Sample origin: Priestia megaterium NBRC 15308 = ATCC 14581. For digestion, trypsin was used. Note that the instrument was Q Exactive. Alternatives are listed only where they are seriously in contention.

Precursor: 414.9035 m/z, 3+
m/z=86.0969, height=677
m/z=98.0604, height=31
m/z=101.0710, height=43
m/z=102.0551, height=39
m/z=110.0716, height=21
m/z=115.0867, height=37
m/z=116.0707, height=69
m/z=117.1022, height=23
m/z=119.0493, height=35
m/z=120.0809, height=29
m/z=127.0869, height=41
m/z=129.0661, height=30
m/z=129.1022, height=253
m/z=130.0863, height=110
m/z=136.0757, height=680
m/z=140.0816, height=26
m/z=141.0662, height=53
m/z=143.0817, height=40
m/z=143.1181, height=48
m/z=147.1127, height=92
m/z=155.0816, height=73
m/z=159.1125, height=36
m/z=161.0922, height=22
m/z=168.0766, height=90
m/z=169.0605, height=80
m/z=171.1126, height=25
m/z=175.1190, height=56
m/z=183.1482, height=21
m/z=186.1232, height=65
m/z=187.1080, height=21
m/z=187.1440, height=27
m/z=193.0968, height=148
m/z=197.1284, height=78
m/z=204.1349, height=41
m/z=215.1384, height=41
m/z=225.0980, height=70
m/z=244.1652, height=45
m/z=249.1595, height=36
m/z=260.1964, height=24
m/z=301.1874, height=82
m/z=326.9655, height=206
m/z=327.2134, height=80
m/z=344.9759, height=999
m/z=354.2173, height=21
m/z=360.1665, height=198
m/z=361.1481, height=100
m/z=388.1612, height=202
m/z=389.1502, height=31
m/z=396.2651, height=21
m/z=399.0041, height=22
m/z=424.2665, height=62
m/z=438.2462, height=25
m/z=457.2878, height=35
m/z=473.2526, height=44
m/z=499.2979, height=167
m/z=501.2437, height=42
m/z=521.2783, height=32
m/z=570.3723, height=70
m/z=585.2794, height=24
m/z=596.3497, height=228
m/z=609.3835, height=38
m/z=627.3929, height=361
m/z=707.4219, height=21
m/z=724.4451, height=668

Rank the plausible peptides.
QGGYIPGIRPGK
P(correct): 99%

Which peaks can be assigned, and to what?
86.10 = immonium L/I | 101.07 = a1 | 127.09 = int PG-CO | 129.10 = y1-H2O | 130.09 = y1-NH3 | 136.08 = immonium Y | 143.12 = int GI-CO | 147.11 = y1 | 155.08 = int PG | 168.08 = b2-H2O | 169.06 = b2-NH3 | 171.11 = int GI | 186.12 = y2-H2O | 187.11 = y2-NH3 | 204.13 = y2 | 225.10 = b3-H2O | 301.19 = y3 | 327.21 = int GIR | 354.22 = y7-NH3 2+ | 388.16 = b4-H2O | 424.27 = int PGIR | 457.29 = y4 | 501.24 = b5-H2O | 570.37 = y5 | 627.39 = y6 | 707.42 = y7-NH3 | 724.45 = y7

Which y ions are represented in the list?
y1, y2, y3, y4, y5, y6 and y7.

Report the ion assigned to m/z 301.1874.
m/z 301.1874 corresponds to y3, i.e. the last 3 residues (PGK), charge 1+.